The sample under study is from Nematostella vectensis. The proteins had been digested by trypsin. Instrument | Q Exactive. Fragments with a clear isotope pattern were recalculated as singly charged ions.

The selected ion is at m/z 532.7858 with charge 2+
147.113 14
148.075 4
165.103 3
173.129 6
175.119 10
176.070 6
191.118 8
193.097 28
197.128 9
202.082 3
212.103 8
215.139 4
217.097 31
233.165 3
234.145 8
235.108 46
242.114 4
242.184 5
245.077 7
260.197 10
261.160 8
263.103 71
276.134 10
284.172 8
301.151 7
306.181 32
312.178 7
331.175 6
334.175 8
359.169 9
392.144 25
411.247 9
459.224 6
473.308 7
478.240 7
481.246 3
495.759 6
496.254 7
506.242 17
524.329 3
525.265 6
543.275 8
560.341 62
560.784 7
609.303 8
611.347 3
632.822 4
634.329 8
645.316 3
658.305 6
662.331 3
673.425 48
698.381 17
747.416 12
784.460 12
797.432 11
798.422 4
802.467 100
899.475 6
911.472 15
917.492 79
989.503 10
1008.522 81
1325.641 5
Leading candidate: FDELSNVIK
Confidence in the match: 99%
Competing matches: none
Cleavages seen: 7 of 8
Protein match: PCI domain-containing protein (NEMVEDRAFT_v1g20376, A7S347)
Residues: 21-29
Taxon: Nematostella vectensis
Order not fixed by the main ion series: N6-V7
Assignments:
y1 147.113
internal SN 202.082
a2 235.108
y2-H2O 242.184
internal DE 245.077
y2 260.197
b2 263.103
internal SNV 301.151
b3 392.144
y4 473.308
y5 560.341
y6 673.425
y7-H2O 784.460
y7 802.467
y8-H2O 899.475
y8 917.492